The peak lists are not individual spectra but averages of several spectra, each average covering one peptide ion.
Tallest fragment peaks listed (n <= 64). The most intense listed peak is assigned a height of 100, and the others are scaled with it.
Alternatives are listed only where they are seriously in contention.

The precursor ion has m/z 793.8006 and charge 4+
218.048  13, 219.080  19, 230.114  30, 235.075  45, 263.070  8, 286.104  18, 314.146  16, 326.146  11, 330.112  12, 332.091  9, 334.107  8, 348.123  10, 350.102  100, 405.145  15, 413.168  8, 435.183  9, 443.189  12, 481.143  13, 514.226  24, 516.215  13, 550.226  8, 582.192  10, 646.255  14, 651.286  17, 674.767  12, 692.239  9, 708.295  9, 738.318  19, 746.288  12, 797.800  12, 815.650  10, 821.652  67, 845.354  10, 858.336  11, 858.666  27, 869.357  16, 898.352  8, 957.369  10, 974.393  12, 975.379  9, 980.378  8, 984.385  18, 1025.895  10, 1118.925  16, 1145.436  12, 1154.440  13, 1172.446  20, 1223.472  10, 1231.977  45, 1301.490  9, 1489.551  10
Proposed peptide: SM[Oxidation]DMTQPEGEHSAHEGMEGMDMSHAESAH
How sure: probable, 95%
Backbone bonds with an ion: 18 of 28
From protein: Cytochrome bo(3) ubiquinol oxidase subunit 2 (cyoA, P0ABJ1)
Position in protein: 287-315
Order not fixed by the main ion series: S1-M2, P7-E8, G9-E10, S12-E15, G16-M17, G19-M20, S27-H29
Ion assignments: 314.146 is y3, 443.189 is y4, 514.226 is y5, 651.286 is y6, 326.146 is y6++, 738.318 is y7, 869.357 is y8, 435.183 is y8++, 984.385 is y9, 1172.446 is y11, 1301.490 is y12, 1489.551 is y14, 957.369 is y18++, 1025.895 is y19++, 1118.925 is y21++, 746.288 is y21+++, 1231.977 is y23++, 821.652 is y23+++, 235.075 is b2, 350.102 is b3, 481.143 is b4, 582.192 is b5, 1154.440 is y11-H2O, 286.104 is b3-CH4SO, 332.091 is b3-H2O, 646.255 is b6-CH4SO, 692.239 is b6-H2O, 219.080 is int. MS, 230.114 is int. TQ, 263.070 is int. M[Oxidation]D, 330.112 is int. DMT-H2O, 334.107 is int. DMS, 348.123 is int. DMT, 413.168 is int. PEGE, 550.226 is int. PEGEH

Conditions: Sampled organism(s): Escherichia coli. Note that fragmentation was by HCD.